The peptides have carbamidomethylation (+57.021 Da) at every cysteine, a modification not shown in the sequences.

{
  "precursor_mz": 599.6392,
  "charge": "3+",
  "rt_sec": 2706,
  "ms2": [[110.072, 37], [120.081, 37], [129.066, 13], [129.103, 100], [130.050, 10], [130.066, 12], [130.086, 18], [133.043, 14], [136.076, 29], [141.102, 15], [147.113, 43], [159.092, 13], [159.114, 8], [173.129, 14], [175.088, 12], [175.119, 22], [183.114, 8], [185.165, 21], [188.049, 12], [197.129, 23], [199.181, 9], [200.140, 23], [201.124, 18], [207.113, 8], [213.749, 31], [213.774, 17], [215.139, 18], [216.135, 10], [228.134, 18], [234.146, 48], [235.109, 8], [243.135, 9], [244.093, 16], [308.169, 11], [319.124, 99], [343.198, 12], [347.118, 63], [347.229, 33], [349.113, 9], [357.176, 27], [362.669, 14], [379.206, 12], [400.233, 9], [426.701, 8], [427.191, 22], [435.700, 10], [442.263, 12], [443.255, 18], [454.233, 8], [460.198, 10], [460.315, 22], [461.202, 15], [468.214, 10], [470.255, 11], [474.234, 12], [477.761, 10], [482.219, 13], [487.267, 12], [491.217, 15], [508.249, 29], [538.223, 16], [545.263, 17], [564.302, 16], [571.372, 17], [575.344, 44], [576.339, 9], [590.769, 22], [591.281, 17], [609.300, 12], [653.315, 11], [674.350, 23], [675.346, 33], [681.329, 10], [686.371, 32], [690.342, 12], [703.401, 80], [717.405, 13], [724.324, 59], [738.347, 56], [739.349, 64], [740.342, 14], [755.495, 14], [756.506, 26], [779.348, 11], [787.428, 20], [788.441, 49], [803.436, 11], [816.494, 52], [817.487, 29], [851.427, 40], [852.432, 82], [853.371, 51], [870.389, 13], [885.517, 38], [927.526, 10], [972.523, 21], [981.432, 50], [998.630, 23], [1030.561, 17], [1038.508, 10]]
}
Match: LGHAETDEQLQDIISK
How sure: 0.99
Formula: C76H125N21O29 | Mass error: +0.3 ppm | Backbone bonds with an ion: 13 of 15 | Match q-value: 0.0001 | Source protein: Ecm29 proteasome adaptor and scaffold (ecpas, B8A5L1) | Observed mass: 1795.896 Da
Peaks accounted for: [(110.072, "imm(H)"), (129.103, "y(1)-H2O"), (130.086, "y(1)-NH3"), (147.113, "y(1)"), (216.135, "y(2)-H2O"), (234.146, "y(2)"), (308.169, "b(3)"), (343.198, "y(6)-H2O 2+"), (347.229, "y(3)"), (357.176, "int LQD"), (362.669, "b(7) 2+"), (379.206, "b(4)"), (400.233, "y(7)-NH3 2+"), (427.191, "b(8) 2+"), (460.315, "y(4)"), (482.219, "b(9)-H2O 2+"), (491.217, "b(9) 2+"), (508.249, "b(5)"), (575.344, "y(5)"), (591.281, "b(6)-H2O"), (609.300, "b(6)"), (686.371, "y(6)-NH3"), (703.401, "y(6)"), (724.324, "b(7)"), (816.494, "y(7)"), (853.371, "b(8)"), (927.526, "y(8)-NH3"), (981.432, "b(9)")]

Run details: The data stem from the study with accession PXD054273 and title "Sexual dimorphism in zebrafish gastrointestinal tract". Sample source (organism): Danio rerio. Experimental condition: material: gastrointestinal tract. The proteins underwent trypsin digestion. Run on Q Exactive HF, fragmented with HCD.